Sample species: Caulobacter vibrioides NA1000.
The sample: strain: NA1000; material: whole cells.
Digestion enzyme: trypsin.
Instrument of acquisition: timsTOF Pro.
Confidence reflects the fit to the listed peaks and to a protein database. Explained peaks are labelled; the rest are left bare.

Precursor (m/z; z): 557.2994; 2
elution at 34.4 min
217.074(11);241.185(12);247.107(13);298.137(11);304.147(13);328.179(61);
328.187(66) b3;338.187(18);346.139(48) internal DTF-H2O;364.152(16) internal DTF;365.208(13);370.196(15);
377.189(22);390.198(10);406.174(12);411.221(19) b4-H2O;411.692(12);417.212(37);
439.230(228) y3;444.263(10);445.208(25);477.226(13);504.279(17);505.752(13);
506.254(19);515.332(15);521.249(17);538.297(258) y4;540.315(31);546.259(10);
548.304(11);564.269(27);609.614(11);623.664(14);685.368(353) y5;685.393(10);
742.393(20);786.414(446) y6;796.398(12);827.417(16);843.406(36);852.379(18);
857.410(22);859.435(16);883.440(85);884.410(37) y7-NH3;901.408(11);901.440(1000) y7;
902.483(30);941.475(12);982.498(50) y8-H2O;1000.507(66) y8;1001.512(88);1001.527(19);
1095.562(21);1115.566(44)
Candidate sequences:
1. LVDTFVTYR (99%)
Modifications: none | Elemental formula: C52H80N12O15 | Precursor mass error: -2.1 ppm | Cleavages seen: 6 of 8 | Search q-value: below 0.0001 | Species: Caulobacter vibrioides | Order not shown by the fragments: T7-R9